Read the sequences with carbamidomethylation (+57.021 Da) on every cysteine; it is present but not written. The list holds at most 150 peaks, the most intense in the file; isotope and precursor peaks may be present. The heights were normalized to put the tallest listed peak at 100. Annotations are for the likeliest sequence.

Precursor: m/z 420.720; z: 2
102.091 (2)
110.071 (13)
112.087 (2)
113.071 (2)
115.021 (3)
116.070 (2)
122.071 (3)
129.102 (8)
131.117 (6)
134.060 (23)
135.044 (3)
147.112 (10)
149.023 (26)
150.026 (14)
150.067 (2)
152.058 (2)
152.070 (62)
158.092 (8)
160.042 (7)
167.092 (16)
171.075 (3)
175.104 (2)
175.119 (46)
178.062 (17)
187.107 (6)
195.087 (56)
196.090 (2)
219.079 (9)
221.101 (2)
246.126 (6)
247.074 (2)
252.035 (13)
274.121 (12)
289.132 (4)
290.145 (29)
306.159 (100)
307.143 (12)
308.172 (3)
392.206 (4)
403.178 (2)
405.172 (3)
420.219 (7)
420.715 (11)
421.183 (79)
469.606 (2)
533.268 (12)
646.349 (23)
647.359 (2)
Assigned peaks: 175.119 is y1, 290.145 is y2, 405.172 is y3, 533.268 is y4, 646.349 is y5, 392.206 is y6(2+), 195.087 is b2, 308.172 is b3, 158.092 is y1-NH3, 167.092 is a2, 110.071 is Imm-H, 112.087 is Imm-R-NH3, 196.090 is b2+i
Suggested sequence: GHIKDDR
Probability: 99%
Modifications: none; Intensity explained: 32%; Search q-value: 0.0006; Neutral mass: 839.425 Da; Order taken from the database: none

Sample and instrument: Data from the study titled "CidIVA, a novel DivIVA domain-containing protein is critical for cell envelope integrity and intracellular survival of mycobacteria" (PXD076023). The sample: organism: Mycobacterium smegmatis; material: cell lysate immunoprecipitate; treatment: anti-FLAG pull-down; time: 12 h growth. Digest: trypsin. The measurements used orbitrap as the mass spectrometer and HCD for fragmentation.